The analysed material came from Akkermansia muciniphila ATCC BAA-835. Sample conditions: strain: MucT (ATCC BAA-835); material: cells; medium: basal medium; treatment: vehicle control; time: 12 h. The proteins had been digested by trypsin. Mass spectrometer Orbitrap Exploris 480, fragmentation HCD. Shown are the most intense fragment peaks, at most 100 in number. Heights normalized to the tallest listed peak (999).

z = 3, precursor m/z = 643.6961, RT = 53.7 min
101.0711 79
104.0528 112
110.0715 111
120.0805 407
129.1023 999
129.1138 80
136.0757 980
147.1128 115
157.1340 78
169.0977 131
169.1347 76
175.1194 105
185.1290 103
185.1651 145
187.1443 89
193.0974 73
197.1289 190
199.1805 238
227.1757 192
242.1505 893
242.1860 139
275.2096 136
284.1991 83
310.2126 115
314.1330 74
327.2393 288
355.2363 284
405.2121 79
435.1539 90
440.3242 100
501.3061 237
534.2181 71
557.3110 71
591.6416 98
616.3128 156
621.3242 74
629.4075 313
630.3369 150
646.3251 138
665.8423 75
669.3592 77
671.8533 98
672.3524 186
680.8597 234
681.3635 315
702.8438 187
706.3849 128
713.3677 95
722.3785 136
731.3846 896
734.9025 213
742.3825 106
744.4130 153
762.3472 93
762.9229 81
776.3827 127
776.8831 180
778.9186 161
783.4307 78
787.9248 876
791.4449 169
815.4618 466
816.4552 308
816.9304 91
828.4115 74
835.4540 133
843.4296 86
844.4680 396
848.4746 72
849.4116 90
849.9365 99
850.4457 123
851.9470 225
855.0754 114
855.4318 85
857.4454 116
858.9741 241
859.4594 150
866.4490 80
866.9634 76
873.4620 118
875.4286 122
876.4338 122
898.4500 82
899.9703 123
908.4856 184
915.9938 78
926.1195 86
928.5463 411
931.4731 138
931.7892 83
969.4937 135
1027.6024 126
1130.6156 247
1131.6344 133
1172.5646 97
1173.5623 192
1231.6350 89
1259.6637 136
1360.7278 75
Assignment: AGLLLTTECVIADKPEKK (confident, 99%)
Modifications: none
Molecular formula: C85H149N21O27S
Explained intensity: 48%
Bonds covered: 13 of 17
Source protein: Chaperonin GroEL (groEL, B2UKV8)
Location: 510-527
Species: Akkermansia muciniphila
Specificity: one end was not made by the enzyme
Peaks accounted for:
- y1, 147.11
- y2, 275.21
- y4, 501.31
- y5, 629.41
- y7, 815.46
- y8, 928.55
- y9, 1027.60
- y10, 1130.62
- y11, 1259.66
- y11++, 630.34
- y12, 1360.73
- y12++, 680.86
- y13++, 731.38
- y14++, 787.92
- y15++, 844.47
- b3, 242.15
- b4, 355.24
- y1-H2O, 129.10
- y10-NH3++, 557.31
- y11-H2O++, 621.32
- y12-H2O++, 671.85
- y12-NH3++, 672.35
- y13-H2O++, 722.38
- y14-H2O++, 778.92
- y15-H2O++, 835.45
- b14-NH3++, 706.38
- a2, 101.07
- a4, 327.24
- int GLL, 284.20
- int TTEC, 435.15
- y12++ 13C, 681.36